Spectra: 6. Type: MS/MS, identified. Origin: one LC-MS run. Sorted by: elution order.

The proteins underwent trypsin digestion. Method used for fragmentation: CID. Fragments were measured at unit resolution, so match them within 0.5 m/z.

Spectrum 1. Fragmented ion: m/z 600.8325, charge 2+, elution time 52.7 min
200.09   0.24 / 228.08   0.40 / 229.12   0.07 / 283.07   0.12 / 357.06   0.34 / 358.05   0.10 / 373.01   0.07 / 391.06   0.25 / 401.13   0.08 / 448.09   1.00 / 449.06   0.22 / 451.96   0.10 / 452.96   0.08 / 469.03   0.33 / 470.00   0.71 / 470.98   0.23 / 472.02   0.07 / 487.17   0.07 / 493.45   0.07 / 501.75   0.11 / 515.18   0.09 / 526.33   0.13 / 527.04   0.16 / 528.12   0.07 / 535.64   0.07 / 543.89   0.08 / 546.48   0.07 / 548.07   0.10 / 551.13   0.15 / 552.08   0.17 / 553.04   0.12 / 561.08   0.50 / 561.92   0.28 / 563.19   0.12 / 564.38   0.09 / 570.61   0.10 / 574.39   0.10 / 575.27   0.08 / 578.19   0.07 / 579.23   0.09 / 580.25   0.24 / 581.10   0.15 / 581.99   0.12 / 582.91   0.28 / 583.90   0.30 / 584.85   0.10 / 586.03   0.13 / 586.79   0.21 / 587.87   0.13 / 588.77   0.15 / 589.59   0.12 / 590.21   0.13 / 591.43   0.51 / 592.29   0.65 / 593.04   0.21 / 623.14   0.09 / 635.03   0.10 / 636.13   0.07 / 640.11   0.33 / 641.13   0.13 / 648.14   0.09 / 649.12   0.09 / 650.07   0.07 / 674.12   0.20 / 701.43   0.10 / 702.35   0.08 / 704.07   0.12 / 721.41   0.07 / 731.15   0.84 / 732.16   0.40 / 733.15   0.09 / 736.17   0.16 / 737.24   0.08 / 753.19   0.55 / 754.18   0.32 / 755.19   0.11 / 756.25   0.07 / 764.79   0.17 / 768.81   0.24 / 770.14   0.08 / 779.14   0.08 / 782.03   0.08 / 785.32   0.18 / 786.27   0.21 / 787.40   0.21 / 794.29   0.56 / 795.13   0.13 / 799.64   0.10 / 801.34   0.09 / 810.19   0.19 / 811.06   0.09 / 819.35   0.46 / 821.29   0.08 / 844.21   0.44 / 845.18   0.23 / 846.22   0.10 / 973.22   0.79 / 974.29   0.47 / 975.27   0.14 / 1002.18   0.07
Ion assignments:
391.06: y3 +TDR
448.09: y4 +G
561.08: y5 +I
674.12: y6 +I
731.15: y7 +G
844.21: y8 +I
973.22: y9 +E
487.17: y9^2
228.08: b2 +NI
357.06: b3 +E
470.00: b4 +I
527.04: b5 +G
640.11: b6 +I
753.19: b7 +I
810.19: b8 +G
373.01: y3-18
451.96: b4-18
623.14: b6-17
736.17: b7-17
591.43: p-18^2
358.05: b3 isotope
449.06: y4 isotope
470.98: b4 isotope
528.12: b5 isotope
641.13: b6 isotope
732.16: y7 isotope
737.24: b7-17 isotope
754.18: b7 isotope
811.06: b8 isotope
845.18: y8 isotope
974.29: y9 isotope
Peptide call: NIEIGIIGTDR
Est. probability: 99%
Other contenders: -

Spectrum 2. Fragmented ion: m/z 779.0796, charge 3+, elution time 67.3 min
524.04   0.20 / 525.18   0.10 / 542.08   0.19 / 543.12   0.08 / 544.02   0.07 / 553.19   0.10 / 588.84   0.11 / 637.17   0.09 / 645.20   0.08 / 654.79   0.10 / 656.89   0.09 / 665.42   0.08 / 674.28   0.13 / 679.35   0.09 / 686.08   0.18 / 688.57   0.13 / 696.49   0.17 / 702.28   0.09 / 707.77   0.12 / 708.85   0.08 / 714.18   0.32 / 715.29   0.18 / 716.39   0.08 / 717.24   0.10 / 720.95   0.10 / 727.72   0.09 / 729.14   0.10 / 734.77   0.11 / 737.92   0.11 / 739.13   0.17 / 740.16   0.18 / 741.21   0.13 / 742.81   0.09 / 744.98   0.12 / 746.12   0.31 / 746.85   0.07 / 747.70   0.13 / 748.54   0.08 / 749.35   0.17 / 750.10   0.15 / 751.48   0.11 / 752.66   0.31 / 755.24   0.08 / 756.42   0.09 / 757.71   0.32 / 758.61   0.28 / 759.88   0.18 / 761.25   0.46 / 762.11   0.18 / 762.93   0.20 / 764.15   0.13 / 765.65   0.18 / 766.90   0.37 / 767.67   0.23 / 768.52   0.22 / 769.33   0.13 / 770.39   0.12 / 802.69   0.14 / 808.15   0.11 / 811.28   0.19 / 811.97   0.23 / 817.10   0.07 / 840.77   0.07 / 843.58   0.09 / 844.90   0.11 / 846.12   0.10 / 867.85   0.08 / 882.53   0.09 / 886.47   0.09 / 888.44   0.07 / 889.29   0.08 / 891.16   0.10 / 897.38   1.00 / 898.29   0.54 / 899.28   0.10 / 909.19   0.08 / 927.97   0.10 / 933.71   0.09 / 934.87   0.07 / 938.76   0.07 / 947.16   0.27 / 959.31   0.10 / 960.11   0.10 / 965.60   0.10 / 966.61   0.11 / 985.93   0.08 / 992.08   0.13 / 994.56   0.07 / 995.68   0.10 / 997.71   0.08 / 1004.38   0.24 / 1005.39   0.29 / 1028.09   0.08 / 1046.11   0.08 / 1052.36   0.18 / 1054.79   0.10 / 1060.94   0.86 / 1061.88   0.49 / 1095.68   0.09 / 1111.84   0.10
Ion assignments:
714.18: y6
897.38: y16^2
947.16: y17^2 +V
1060.94: y19^2 +LD
1111.84: y20^2 +T
588.84: b11^2
746.12: b14^2 +LSN
888.44: y16-18^2
715.29: y6 isotope
Peptide call: ITLDVPSEHIALSNMPVIEEK
Est. probability: 99%
Other contenders: -

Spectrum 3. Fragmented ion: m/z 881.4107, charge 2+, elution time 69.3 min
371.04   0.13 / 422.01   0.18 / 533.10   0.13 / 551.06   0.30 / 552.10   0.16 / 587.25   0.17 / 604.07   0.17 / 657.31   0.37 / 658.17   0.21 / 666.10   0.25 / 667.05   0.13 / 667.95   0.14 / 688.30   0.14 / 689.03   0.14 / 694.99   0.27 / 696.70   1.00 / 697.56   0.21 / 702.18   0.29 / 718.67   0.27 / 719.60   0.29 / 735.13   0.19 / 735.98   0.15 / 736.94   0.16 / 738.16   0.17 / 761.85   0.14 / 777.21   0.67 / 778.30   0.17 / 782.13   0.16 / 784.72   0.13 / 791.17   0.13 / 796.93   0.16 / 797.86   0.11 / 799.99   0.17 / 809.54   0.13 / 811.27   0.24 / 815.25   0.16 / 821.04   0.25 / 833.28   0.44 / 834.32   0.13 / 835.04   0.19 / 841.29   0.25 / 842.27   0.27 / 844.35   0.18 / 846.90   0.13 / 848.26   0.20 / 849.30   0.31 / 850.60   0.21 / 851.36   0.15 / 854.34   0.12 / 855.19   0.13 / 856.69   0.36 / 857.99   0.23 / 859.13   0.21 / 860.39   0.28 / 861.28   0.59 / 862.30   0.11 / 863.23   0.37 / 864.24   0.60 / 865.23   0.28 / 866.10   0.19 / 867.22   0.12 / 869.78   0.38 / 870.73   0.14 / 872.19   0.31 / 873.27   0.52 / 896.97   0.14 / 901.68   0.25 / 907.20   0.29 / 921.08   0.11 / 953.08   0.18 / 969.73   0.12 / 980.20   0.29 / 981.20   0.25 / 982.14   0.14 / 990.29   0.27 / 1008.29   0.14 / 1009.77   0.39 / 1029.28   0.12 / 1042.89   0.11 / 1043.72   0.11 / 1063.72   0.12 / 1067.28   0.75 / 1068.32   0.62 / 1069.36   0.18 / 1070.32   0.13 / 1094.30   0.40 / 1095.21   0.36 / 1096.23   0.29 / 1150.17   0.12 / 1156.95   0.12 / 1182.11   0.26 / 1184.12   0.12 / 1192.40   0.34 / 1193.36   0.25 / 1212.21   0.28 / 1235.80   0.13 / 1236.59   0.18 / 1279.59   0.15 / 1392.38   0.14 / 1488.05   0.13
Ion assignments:
587.25: y5
702.18: y6 +D
833.28: y7 +M
980.20: y8 +F
1094.30: y9 +N
422.01: b3 +YEE
667.95: b5 +M[Oxidation]V
782.13: b6 +N
551.06: b4-18
872.19: p-18^2
834.32: y7 isotope
Peptide call: YEEM[Oxidation]VNFMDTLVVR
Est. probability: 90%
Other contenders: -

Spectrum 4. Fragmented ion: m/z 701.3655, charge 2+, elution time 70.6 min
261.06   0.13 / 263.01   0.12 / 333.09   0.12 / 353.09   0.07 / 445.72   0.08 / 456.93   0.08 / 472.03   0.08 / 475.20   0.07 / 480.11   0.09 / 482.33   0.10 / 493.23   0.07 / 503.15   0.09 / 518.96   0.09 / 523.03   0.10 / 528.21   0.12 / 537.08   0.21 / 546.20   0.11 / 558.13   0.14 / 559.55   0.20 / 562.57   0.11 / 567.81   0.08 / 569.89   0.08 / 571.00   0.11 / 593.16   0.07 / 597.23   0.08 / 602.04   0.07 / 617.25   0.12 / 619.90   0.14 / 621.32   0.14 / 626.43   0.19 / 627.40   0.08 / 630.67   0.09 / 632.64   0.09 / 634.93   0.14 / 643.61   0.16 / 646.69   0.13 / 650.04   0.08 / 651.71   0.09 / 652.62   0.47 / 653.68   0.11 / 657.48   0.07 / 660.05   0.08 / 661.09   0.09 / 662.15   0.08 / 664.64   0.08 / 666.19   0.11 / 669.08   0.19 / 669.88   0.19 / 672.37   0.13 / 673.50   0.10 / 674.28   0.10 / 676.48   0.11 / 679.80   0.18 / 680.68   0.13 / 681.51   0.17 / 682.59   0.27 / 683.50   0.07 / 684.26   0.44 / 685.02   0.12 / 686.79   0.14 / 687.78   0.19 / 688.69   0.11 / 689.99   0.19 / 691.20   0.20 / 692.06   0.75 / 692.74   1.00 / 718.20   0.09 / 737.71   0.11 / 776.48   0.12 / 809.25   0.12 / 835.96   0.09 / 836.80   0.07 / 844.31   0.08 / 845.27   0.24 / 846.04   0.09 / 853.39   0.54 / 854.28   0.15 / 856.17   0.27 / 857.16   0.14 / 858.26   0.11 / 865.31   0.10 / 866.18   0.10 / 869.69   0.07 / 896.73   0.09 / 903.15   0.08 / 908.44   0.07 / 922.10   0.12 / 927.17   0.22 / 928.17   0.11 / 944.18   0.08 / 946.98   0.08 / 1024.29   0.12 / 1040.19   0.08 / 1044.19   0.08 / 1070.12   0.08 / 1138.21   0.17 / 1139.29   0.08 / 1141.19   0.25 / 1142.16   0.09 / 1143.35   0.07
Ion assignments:
333.09: y2 +WK
480.11: y3 +F
537.08: y4 +G
856.17: y7 +GVY
927.17: y8 +A
1040.19: y9 +L
1141.19: y10 +T
261.06: b2 +LM[Oxidation]
475.20: b4 +TL
546.20: b5 +A
865.31: b8 +GVY
922.10: b9 +G
518.96: y4-18
456.93: b4-18
528.21: b5-18
684.26: b7-18
692.06: p-18^2
857.16: y7 isotope
928.17: y8 isotope
1142.16: y10 isotope
Peptide call: LM[Oxidation]TLAGVYGFWK
Est. probability: 98%
Other contenders: -

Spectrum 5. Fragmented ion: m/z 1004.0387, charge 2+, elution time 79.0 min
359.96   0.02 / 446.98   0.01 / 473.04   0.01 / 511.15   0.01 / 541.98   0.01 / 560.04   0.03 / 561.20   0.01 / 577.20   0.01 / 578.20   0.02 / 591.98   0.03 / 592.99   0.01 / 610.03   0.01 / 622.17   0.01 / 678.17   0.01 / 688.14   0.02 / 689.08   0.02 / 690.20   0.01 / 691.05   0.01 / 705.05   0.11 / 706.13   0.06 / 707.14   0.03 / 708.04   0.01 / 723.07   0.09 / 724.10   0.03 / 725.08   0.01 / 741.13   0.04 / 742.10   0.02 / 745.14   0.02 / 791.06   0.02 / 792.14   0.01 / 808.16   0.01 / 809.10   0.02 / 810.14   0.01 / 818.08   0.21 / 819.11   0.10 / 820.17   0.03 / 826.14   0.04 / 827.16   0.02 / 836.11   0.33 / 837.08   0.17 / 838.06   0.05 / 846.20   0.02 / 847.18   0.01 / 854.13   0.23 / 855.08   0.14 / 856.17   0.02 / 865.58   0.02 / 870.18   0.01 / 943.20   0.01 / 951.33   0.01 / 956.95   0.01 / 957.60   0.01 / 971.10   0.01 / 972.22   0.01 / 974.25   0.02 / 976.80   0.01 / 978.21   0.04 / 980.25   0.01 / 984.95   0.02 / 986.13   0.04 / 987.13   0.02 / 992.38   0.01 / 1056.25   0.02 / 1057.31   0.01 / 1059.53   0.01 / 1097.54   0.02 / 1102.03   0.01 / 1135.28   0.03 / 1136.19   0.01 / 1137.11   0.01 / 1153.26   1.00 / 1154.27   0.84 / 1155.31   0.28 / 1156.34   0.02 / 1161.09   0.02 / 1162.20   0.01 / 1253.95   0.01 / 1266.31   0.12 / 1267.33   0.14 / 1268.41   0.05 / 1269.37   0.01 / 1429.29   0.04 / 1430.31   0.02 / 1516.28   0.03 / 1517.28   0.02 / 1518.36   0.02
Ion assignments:
745.14: y6
1153.26: y10
1266.31: y11 +L
578.20: b5
741.13: b6 +Y
854.13: b7 +L
1135.28: y10-18
560.04: b5-18
723.07: b6-18
836.11: b7-18
826.14: a7
561.20: b5-18 isotope
724.10: b6-18 isotope
742.10: b6 isotope
837.08: b7-18 isotope
855.08: b7 isotope
1136.19: y10-18 isotope
1154.27: y10 isotope
Peptide call: FETLSYLPPLTDEQLLK
Est. probability: 99%
Other contenders: -

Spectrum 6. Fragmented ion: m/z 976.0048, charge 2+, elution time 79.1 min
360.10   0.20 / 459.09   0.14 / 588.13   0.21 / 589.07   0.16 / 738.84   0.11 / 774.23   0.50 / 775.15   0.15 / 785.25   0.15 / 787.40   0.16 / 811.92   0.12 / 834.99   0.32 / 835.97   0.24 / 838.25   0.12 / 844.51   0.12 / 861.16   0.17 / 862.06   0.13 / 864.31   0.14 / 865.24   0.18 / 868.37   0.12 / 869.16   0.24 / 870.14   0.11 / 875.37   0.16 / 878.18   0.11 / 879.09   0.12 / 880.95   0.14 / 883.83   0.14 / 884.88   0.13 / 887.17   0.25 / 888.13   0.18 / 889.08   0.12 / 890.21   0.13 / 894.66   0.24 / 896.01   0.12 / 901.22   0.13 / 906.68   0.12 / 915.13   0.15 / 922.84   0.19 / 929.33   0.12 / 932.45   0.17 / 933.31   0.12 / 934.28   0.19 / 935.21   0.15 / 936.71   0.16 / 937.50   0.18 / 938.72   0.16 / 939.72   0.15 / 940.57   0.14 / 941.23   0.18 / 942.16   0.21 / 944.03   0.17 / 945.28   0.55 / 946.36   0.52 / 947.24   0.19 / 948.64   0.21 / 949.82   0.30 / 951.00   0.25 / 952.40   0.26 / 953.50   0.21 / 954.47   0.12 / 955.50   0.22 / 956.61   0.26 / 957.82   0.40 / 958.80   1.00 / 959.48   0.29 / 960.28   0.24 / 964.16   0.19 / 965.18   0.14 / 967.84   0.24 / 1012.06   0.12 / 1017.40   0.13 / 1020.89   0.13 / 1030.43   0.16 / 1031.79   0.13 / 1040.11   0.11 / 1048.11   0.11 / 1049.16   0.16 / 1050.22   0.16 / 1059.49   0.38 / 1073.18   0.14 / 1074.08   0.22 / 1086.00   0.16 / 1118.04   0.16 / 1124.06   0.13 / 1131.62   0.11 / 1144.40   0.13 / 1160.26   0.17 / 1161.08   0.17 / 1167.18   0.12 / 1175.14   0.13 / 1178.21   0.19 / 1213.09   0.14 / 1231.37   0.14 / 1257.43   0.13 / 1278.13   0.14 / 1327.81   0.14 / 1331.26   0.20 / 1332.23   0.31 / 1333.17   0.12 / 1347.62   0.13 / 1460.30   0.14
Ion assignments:
459.09: y5
588.13: y6 +E
774.23: y7 +W
887.17: y8 +L
878.18: b8
861.16: b8-17
360.10: y4 or b3-18
775.15: y7 isotope
888.13: y8 isotope
Peptide call: LTYLEGNSWLWEVGGVK
Est. probability: 90%
Other contenders: -